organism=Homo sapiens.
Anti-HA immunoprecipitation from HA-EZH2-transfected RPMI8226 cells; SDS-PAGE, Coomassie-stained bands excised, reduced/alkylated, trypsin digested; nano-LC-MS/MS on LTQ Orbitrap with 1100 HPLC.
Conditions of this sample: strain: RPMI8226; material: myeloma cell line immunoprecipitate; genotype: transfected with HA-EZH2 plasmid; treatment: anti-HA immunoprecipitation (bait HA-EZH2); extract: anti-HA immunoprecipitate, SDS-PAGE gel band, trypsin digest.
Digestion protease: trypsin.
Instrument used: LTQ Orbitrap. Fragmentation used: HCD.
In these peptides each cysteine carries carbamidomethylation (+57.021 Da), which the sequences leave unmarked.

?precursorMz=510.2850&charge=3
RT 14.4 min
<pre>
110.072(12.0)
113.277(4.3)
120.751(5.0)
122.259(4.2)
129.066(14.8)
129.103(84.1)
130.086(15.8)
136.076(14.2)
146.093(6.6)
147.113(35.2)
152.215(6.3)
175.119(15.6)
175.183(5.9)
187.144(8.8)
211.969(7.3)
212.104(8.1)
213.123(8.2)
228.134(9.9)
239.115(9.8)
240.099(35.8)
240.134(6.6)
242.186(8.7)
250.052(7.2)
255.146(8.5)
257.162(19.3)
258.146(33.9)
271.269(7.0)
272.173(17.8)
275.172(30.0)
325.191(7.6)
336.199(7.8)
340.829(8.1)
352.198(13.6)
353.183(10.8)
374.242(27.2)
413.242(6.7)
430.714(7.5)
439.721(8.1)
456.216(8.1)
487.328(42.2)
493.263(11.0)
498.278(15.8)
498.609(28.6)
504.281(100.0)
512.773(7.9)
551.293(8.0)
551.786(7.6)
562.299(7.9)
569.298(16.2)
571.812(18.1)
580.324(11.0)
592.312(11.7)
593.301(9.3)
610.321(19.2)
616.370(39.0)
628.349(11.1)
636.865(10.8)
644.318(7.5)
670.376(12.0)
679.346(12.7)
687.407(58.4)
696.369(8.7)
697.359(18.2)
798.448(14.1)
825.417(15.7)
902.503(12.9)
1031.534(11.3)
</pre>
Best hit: QQLKESQAELVQK
Certainty: 99%
Close rivals: none in contention
Calculated monoisotopic mass: 1527.8257 Da | Precursor mass error: +4.9 ppm | Bond coverage: 10 of 12 | Protein match: Leucine zipper putative tumor suppressor 2 (LZTS2, Q9BRK4) | Residues: 455-467
Peak assignments: y1 at 147.113, y2 at 275.172, y3 at 374.242, y4 at 487.328, y5 at 616.370, y6 at 687.407, y8 at 902.503, y9 at 1031.534, y10(2+) at 580.324, y11(2+) at 636.865, y1-H2O at 129.103, y1-NH3 at 130.086, y2-H2O at 257.162, y2-NH3 at 258.146, y6-NH3 at 670.376, y7-NH3 at 798.448, y10-NH3(2+) at 571.812, y11-NH3(2+) at 628.349, b2-H2O at 239.115, b2-NH3 at 240.099, b3-H2O at 352.198, b3-NH3 at 353.183, b5-NH3 at 610.321, b6-H2O at 696.369, b6-NH3 at 697.359, b7-NH3 at 825.417, b10-H2O(2+) at 569.298, p-H2O(3+) at 504.281, int(VQ) at 228.134, int(LK) at 242.186, int(AELV) at 413.242